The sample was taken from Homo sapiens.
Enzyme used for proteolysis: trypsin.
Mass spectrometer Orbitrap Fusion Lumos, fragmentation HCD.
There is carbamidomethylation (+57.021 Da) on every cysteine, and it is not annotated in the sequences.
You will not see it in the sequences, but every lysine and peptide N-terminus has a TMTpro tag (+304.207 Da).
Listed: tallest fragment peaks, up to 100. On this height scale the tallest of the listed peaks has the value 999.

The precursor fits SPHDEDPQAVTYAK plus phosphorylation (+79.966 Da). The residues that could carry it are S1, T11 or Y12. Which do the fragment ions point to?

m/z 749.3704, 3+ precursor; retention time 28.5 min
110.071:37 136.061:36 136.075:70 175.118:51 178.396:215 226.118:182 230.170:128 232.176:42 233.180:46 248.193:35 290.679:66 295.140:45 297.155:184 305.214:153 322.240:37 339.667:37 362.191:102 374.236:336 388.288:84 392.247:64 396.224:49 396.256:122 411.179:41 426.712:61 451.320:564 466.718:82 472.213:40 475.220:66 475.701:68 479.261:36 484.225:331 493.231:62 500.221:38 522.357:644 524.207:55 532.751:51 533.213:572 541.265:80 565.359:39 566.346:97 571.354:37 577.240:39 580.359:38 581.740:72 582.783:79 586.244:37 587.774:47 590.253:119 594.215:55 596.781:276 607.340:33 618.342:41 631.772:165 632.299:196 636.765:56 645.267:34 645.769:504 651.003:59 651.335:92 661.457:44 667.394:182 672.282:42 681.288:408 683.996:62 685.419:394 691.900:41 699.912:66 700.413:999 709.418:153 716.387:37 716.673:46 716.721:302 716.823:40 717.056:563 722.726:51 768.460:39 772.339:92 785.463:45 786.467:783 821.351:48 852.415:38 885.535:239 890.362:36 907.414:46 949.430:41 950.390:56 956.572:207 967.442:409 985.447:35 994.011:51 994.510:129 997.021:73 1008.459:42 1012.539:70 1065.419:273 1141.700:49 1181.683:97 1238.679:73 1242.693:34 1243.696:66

The assignment to S1 agrees with b6++ at 533.213, b8++ at 645.769 and y4 at 786.467, while the assignment to T11 does not. The modification must be on S1, not on Y12, to fit b6++ at 533.213, b8++ at 645.769 and y4 at 786.467. S(+79.97)PHDEDPQAVTYAK, modified at S1.

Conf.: 99%
Fragment matches:
m/z 110.071: immonium H
m/z 136.075: immonium Y
m/z 226.118: int(PQ)
m/z 297.155: int(PQA)
m/z 305.214: tag ion
m/z 362.191: b4-H3PO4++
m/z 396.224: int(PQAV)
m/z 411.179: b4++
m/z 426.712: b5-H3PO4++
m/z 451.320: y1
m/z 472.213: b1
m/z 475.701: b5++
m/z 484.225: b6-H3PO4++
m/z 522.357: y2
m/z 524.207: b6-H2O++
m/z 532.751: b7-H3PO4++
m/z 533.213: b6++
m/z 541.265: a2
m/z 581.740: b7++
m/z 594.215: int(PHDED)
m/z 596.781: b8-H3PO4++
m/z 632.299: b9-H3PO4++
m/z 636.765: b8-H2O++
m/z 645.769: b8++
m/z 672.282: b9-H2O++
m/z 681.288: b9++
m/z 685.419: y3
m/z 768.460: y4-H2O
m/z 772.339: b11-H2O++
m/z 786.467: y4
m/z 821.351: b4
m/z 852.415: b5-H3PO4
m/z 885.535: y5
m/z 950.390: b5
m/z 956.572: y6
m/z 967.442: b6-H3PO4
m/z 1065.419: b6
m/z 1181.683: y8